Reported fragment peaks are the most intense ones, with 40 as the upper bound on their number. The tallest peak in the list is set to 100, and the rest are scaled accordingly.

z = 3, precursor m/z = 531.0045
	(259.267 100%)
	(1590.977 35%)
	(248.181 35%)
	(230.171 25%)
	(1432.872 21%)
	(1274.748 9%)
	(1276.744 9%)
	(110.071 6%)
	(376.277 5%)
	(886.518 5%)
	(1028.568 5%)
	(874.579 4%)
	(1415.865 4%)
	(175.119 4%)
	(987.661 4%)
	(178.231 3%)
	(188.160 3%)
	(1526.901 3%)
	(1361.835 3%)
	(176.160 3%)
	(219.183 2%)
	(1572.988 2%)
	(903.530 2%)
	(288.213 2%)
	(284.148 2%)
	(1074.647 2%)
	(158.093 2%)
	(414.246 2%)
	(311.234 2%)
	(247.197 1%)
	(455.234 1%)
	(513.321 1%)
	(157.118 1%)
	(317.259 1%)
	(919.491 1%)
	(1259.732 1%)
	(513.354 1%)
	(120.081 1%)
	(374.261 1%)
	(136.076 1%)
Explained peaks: y1 at 175.119, b4 at 874.579, b5 at 987.661, y1-NH3 at 158.093, whole tag at 230.171
Ranked matches:
1. [+229.1629]-SK[+229.1629]TVILSTGAR: 90%
Modifications: a TMT 6/10/11-plex tag on the N-terminus and a TMT 6/10/11-plex tag on K2; Calculated monoisotopic mass: 1589.9870 Da; Precursor error: +2.9 ppm; Intensity explained: 12%; Backbone bonds with an ion: 3 of 10; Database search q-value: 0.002; Observed mass: 1589.992 Da; Residues the ladder does not order: S1-V4, L6-A10

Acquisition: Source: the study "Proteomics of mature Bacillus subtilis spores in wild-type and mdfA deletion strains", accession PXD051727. Derived from Bacillus subtilis PY79. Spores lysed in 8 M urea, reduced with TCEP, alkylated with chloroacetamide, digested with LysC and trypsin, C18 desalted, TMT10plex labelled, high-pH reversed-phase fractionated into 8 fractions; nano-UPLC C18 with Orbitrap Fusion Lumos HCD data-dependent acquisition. Sample details: strain: PY79; material: mature spores; extract: high pH reversed-phase peptide fraction; fraction: 8. Digest: trypsin.